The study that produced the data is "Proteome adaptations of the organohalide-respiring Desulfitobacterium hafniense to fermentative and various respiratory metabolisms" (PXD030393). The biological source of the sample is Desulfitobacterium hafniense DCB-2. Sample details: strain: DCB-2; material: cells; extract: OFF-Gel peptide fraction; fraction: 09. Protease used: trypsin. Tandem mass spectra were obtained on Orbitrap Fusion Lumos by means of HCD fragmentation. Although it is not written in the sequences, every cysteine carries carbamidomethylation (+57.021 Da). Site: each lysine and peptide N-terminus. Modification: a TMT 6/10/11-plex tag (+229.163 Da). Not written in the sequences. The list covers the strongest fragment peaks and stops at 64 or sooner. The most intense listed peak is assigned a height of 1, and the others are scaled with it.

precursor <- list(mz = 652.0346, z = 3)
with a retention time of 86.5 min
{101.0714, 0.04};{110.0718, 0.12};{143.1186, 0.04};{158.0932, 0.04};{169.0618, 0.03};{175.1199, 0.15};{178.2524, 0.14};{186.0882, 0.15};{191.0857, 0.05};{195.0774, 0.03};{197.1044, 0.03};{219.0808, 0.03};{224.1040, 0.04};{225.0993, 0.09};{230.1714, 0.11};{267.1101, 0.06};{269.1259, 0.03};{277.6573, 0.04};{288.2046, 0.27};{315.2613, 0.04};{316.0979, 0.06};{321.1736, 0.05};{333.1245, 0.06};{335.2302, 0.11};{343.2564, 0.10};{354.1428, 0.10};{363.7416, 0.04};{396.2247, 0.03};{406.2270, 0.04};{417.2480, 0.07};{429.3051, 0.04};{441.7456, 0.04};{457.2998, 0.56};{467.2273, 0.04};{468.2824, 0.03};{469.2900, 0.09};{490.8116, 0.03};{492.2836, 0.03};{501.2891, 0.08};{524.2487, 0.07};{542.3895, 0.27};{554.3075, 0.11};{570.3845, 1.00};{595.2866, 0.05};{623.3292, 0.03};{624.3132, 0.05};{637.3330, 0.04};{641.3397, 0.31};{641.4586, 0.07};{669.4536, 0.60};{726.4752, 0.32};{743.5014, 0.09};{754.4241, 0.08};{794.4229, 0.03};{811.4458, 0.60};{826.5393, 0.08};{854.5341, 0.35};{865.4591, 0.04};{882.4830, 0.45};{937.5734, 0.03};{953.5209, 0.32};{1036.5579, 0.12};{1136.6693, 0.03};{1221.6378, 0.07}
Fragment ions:
175.12 y1
288.20 y2
417.25 y3
554.31 y4
277.66 y4^2
641.34 y5
321.17 y5^2
754.42 y6
811.45 y7
406.23 y7^2
882.48 y8
441.75 y8^2
953.52 y9
343.26 b1
457.30 b2
570.38 b3
669.45 b4
726.48 b5
854.53 b6
158.09 y1-NH3
623.33 y5-H2O
624.31 y5-NH3
794.42 y7-NH3
865.46 y8-NH3
1036.56 y10-CH4SO
1221.64 y12-CH4SO
937.57 b7-CH4SO
1136.67 b10-CH4SO
315.26 a1
429.31 a2
542.39 a3
641.46 a4
826.54 a6
186.09 internal-GQ
191.09 internal-M[+15.9949]A-CO
197.10 internal-SH-CO
219.08 internal-M[+15.9949]A
225.10 internal-SH
267.11 internal-HE
333.12 internal-GQM[+15.9949]
354.14 internal-SHE
467.23 internal-ISHE
101.07 immonium Q
110.07 immonium H
230.17 intact tag
Interpretation: LNLVGQM[+15.9949]AAGISHEIR
Certainty: high
Next best: none
Modifications: oxidation on M7
Theoretical neutral mass: 1953.0669 Da
From protein: histidine kinase (Dhaf_0916, B8FY92)
Residues: 375-390
Protein's organism: Desulfitobacterium hafniense
Order taken from the database: none